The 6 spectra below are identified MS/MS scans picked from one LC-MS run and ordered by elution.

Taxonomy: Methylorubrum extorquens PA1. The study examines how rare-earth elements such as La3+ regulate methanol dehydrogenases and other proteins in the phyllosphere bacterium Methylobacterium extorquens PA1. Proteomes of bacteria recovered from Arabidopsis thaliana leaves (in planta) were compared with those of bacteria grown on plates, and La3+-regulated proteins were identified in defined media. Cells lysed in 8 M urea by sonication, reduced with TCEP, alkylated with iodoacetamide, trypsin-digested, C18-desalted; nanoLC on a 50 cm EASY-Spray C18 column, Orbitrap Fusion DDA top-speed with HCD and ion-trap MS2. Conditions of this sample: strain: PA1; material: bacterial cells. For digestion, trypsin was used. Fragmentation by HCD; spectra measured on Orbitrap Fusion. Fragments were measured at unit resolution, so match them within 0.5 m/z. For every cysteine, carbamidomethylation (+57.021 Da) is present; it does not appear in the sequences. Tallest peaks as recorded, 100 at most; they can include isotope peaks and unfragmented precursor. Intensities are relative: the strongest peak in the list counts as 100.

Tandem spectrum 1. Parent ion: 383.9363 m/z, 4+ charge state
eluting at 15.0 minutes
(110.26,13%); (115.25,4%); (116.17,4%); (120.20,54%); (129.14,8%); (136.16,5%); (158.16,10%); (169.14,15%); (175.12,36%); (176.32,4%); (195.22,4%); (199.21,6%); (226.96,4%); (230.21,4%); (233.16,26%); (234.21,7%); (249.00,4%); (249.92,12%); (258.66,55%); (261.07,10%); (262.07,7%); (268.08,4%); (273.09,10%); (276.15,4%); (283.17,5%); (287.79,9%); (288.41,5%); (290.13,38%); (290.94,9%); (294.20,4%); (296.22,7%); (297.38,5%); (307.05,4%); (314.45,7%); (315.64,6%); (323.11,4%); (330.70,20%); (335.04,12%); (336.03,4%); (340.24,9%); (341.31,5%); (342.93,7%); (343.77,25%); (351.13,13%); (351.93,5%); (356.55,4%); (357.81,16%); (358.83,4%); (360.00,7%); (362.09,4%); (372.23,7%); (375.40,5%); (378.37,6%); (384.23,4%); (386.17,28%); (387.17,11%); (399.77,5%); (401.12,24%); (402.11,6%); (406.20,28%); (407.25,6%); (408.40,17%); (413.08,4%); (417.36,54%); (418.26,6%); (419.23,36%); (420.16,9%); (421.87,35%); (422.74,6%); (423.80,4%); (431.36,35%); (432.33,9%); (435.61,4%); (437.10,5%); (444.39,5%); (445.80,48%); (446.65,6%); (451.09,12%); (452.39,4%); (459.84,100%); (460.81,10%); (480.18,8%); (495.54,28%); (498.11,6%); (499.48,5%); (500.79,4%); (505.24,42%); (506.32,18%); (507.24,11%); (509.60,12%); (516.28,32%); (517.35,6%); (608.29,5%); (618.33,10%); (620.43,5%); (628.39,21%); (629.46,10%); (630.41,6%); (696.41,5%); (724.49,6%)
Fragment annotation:
* 175.12 = y1+ +R
* 290.13 = y2+ +D
* 419.23 = y3+ +E
* 516.28 = y4+ +P
* 258.66 = y4++
* 408.40 = y10+++
* 724.49 = b5+
* 431.36 = b6++ +H
* 459.84 = b7++ +G
* 509.60 = b8++ +V
* 158.16 = y1-NH3+
* 273.09 = y2-NH3+
* 401.12 = y3-H2O+
* 283.17 = a2+
* 110.26 = Imm-H
* 120.20 = Imm-F
* 136.16 = Imm-Y
* 402.11 = y3-H2O+ iso1
* 420.16 = y3+ iso1
* 517.35 = y4+ iso1
Possible sequences:
* FYRQEHGVPEDR, 99%
Matched intensity: 38%; Bond coverage: 8 of 11; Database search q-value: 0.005; Precursor neutral mass: 1531.716 Da

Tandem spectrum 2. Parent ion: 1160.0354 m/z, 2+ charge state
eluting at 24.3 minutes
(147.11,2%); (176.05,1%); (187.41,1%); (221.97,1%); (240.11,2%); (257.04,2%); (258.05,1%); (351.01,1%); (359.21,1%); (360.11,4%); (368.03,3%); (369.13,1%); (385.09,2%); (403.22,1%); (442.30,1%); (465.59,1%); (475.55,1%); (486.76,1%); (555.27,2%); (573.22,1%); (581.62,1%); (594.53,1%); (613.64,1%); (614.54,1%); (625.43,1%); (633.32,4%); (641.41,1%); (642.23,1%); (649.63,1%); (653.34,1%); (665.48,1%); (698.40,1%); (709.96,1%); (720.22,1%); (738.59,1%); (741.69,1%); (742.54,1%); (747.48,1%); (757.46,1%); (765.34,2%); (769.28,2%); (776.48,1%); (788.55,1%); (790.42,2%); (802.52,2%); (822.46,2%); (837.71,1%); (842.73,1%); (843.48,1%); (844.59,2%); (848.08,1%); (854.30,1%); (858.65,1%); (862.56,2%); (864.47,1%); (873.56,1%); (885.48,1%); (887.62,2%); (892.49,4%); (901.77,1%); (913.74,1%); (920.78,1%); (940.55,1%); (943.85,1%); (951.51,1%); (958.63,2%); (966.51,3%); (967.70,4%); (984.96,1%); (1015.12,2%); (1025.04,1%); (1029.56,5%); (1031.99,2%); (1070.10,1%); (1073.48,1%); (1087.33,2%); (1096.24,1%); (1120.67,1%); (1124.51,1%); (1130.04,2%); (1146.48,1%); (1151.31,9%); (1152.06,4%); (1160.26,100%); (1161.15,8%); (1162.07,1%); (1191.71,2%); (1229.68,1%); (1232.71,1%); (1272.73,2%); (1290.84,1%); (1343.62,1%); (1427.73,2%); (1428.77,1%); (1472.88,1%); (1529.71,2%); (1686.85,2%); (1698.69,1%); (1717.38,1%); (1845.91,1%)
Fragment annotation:
* 360.11 = y3+ +NAR
* 633.32 = y6+ +SAD
* 892.49 = y9+ +GSD
* 1029.56 = y10+ +H
* 1229.68 = y12+ +TV
* 1343.62 = y13+ +N
* 1529.71 = y15+ +GE
* 765.34 = y15++
* 858.65 = y17++ +SV
* 1031.99 = y20++ +FAE
* 1096.24 = y21++ +Q
* 257.04 = b2+ +KQ
* 790.42 = b7+
* 1191.71 = b11+
* 1290.84 = b12+ +V
* 1427.73 = b13+ +H
* 1686.85 = b16+ +GSD
* 240.11 = b2-NH3+
* 1073.48 = b10-NH3+
* 1272.73 = b12-H2O+
* 1151.31 = prec-H2O++
* 1428.77 = b13+ iso1
Possible sequences:
* KQFAESVGENTVHGSDSADNAR, 99%
Matched intensity: 20%; Bond coverage: 11 of 21; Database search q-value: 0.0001; Protein: Nucleoside diphosphate kinase (ndk, A9W4A4); Residues: 105-126; Precursor neutral mass: 2318.056 Da

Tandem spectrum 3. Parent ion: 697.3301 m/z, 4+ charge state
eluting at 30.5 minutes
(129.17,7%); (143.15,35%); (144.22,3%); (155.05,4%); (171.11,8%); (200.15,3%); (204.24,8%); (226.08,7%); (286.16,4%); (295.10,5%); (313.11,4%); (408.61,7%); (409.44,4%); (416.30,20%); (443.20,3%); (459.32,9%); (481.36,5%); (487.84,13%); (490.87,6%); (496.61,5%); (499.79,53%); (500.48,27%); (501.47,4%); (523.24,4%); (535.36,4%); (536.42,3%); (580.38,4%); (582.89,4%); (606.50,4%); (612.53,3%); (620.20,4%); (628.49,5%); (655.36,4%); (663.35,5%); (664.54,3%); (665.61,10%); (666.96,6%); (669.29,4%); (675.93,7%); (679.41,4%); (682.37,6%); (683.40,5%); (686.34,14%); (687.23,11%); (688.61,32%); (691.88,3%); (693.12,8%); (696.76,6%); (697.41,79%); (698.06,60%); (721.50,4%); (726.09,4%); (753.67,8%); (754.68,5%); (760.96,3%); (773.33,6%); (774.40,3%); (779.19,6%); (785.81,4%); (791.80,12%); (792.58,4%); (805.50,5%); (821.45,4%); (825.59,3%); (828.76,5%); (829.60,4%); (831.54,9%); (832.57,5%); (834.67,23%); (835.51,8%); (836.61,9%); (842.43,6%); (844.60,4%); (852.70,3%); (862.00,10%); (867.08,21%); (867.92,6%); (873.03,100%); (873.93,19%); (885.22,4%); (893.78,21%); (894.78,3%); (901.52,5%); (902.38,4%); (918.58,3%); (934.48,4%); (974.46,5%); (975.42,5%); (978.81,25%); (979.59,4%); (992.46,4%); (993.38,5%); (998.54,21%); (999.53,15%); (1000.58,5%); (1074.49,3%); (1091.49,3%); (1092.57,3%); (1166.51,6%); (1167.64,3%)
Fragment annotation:
* 204.24 = y2+ +GK
* 535.36 = y5+ +SED
* 663.35 = y6+ +K
* 831.54 = y8+ +PA
* 416.30 = y8++
* 686.34 = y13++
* 721.50 = y14++ +A
* 836.61 = y16++ +DD
* 974.46 = y18++ +IY
* 791.80 = y22+++
* 834.67 = y23+++ +E
* 873.03 = y24+++ +D
* 171.11 = b2+ +GI
* 286.16 = b3+ +D
* 978.81 = b18++
* 862.00 = b24+++
* 934.48 = b9-H2O+
* 143.15 = a2+
* 867.08 = y24-H2O+++ or y24-NH3+++
* 832.57 = y8+ iso1
Possible sequences:
* GIDENGRPIYDDANRPGDPAKSEDGK, 99%
Matched intensity: 33%; Bond coverage: 11 of 25; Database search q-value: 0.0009; Precursor neutral mass: 2785.291 Da

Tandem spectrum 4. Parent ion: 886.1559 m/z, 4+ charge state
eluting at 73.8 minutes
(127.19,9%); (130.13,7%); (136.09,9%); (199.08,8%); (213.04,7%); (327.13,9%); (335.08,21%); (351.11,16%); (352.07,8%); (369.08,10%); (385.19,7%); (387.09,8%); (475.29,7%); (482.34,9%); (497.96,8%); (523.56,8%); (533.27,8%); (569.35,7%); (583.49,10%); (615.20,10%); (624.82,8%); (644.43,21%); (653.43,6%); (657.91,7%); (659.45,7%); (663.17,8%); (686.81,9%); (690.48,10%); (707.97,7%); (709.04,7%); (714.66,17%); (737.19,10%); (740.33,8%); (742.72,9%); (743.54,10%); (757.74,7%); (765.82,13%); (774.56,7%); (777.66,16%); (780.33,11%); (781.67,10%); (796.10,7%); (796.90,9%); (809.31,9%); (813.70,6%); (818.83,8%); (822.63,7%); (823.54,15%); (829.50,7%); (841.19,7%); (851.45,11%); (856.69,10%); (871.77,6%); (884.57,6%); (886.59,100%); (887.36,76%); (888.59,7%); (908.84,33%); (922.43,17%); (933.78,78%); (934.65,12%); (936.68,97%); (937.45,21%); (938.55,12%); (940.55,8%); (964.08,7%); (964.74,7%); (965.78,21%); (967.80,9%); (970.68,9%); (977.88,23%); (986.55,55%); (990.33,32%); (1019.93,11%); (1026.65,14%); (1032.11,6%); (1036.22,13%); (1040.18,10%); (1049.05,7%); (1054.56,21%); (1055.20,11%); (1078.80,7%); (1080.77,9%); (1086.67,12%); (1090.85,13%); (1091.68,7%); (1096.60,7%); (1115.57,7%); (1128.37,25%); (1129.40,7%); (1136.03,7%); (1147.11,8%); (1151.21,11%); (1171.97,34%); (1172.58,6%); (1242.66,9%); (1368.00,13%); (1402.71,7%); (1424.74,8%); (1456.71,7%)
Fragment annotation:
* 335.08 = y2+ +CR
* 644.43 = y5+ +GHD
* 743.54 = y6+ +V
* 822.63 = y14++
* 936.68 = y17++ +GNG
* 624.82 = y17+++
* 387.09 = b4+
* 1242.66 = b14+
* 1026.65 = y19-H2O++
* 369.08 = b4-H2O+
* 615.20 = b6-NH3+
Possible sequences:
* EGVTMNPGTAGGGLETVVGNGCAFLANSHVGHDCR, 90%
Matched intensity: 15%; Bond coverage: 7 of 34; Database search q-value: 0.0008; Protein: Acyl-[acyl-carrier-protein]--UDP-N-acetylglucosamine O-acyltransferase (lpxA, A0A2N9AIM4); Residues: 91-125; Precursor neutral mass: 3540.594 Da

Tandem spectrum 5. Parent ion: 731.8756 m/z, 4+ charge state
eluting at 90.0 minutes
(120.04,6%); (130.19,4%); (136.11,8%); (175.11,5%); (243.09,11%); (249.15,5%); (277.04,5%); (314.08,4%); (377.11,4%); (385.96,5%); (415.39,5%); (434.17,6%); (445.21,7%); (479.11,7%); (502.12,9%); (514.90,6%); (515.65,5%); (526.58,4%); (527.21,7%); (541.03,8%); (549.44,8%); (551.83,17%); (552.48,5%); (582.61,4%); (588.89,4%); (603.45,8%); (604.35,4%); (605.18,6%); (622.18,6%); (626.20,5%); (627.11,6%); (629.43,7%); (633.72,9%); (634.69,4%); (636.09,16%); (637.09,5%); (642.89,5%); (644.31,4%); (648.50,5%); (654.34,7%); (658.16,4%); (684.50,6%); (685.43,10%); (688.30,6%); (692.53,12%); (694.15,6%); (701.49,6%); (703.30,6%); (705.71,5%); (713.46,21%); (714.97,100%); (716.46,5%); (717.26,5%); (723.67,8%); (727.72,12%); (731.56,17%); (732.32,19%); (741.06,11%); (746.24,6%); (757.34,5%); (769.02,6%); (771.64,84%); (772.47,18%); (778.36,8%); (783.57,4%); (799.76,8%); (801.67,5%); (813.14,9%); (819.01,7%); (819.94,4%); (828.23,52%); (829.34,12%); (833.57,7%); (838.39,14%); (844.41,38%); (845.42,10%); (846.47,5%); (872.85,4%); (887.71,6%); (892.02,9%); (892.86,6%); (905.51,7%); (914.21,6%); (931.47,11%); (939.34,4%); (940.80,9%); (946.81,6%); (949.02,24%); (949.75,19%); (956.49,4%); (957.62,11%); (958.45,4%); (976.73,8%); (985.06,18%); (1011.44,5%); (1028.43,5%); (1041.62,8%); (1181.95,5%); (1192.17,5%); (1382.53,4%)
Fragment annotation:
* 175.11 = y1+ +R
* 551.83 = y9++
* 633.72 = y10++ +Y
* 714.97 = y11++ +Y
* 771.64 = y12++ +I
* 828.23 = y13++ +L
* 892.02 = y14++ +Q
* 949.02 = y15++ +N
* 713.46 = b6+
* 844.41 = b7+ +M
* 957.62 = b8+ +I
* 636.09 = b11++ +ANQ
* 692.53 = b12++ +L
* 685.43 = a6+
* 727.72 = prec-H2O++++
* 120.04 = Imm-F
* 136.11 = Imm-Y
* 845.42 = b7+ iso1
* 958.45 = b8+ iso1
Possible sequences:
* HEFLGEMIANQLIYYPTVTREPFR, 99%
Matched intensity: 44%; Bond coverage: 11 of 23; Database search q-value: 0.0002; Protein: Ferredoxin--NADP reductase (fpr, A0A1S1P015); Residues: 163-186; Precursor neutral mass: 2923.473 Da

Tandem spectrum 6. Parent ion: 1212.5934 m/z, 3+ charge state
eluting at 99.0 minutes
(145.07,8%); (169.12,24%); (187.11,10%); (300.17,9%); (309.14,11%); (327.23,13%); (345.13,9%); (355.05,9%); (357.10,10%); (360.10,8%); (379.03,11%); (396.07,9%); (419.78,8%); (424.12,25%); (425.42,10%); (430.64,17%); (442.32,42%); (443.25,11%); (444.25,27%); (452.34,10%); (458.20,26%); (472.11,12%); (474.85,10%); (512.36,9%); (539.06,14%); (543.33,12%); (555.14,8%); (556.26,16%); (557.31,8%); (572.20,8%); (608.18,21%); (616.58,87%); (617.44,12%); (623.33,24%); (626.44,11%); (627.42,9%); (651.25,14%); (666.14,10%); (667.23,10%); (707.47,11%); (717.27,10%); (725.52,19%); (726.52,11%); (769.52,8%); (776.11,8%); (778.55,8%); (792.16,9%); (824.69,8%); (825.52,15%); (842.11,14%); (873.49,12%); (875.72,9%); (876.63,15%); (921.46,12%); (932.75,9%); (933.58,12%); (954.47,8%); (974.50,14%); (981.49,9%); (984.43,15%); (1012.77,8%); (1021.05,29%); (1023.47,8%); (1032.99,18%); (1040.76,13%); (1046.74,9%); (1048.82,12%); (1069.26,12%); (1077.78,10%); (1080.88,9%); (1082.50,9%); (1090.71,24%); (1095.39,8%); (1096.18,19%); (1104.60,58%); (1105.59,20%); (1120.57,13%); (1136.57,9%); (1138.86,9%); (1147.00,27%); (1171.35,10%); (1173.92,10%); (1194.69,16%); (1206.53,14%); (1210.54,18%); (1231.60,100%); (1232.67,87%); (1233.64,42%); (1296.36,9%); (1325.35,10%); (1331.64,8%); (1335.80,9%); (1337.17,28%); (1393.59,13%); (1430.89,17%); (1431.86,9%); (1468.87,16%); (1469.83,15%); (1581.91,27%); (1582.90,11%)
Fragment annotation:
* 623.33 = y5+
* 873.49 = y7+ +SY
* 1231.60 = y11+
* 616.58 = y11++
* 145.07 = b2+ +SG
* 345.13 = b4+ +AE
* 444.25 = b5+ +V
* 543.33 = b6+ +V
* 1468.87 = b14+
* 1581.91 = b15+ +L
* 875.72 = b17++ +PA
* 954.47 = b19++ +GT
* 769.52 = y6-NH3+
* 327.23 = b4-H2O+
* 1232.67 = y11+ iso1
* 1469.83 = b14+ iso1
* 1582.90 = b15+ iso1
Possible sequences:
* SGAEVVSVWHADTELPAGTDLAVVPGGFSYGDYLR, 90%
Matched intensity: 29%; Bond coverage: 11 of 34; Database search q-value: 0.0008; Protein: Phosphoribosylformylglycinamidine synthase subunit PurQ (purQ, A0A1S1P3A1); Residues: 24-58; Precursor neutral mass: 3634.758 Da